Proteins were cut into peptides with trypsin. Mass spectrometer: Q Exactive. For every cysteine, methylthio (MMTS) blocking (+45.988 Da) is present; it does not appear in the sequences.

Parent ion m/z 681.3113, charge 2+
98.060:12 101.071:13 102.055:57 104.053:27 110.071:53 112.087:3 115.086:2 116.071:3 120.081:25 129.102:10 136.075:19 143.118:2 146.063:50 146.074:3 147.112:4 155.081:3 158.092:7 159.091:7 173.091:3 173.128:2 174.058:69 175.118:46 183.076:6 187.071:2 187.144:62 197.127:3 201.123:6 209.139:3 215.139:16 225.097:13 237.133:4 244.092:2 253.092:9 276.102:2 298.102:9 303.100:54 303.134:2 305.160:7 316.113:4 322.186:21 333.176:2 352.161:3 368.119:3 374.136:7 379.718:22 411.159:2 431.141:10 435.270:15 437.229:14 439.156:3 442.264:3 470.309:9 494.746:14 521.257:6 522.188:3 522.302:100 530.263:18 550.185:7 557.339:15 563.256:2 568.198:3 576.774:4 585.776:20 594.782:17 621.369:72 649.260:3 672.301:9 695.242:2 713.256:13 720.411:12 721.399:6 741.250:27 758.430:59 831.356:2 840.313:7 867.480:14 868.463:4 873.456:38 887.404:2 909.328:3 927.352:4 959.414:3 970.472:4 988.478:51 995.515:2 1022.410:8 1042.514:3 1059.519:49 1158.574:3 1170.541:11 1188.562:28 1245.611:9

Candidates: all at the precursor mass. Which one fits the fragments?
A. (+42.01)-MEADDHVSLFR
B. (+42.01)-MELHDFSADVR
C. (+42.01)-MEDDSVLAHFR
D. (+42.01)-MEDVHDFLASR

Option A: (+42.01)-MEADDHVSLFR. b and y ion matches: 21 for A, 7 for B, 8 for C and 7 for D.

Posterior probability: 0.99
Peak identities: immonium E 102.06, immonium M 104.05, immonium H 110.07, immonium R-17 112.09, immonium F 120.08, a1 146.06, y1-17 158.09, int(SL-28) 173.13, b1 174.06, y1 175.12, int(AD) 187.07, int(SL) 201.12, int(HV-28) 209.14, int(DH-28) 225.10, int(HV) 237.13, int(DH) 253.09, int(EAD-18) 298.10, b2 303.10, y2-17 305.16, int(EAD) 316.11, y2 322.19, int(DHV) 352.16, int(DDH) 368.12, b3 374.14, y6(2+) 379.72, int(EADD) 431.14, y3 435.27, y7(2+) 437.23, int(ADDH) 439.16, y8(2+) 494.75, y9-18(2+) 521.26, y4 522.30, y9(2+) 530.26, y10-18(2+) 585.78, y10(2+) 594.78, y5 621.37, parent-18(2+) 672.30, a6 713.26, b6 741.25, y6 758.43, b7 840.31, y7 873.46, b8 927.35, y8-18 970.47, y8 988.48, y9 1059.52, y10-18 1170.54, y10 1188.56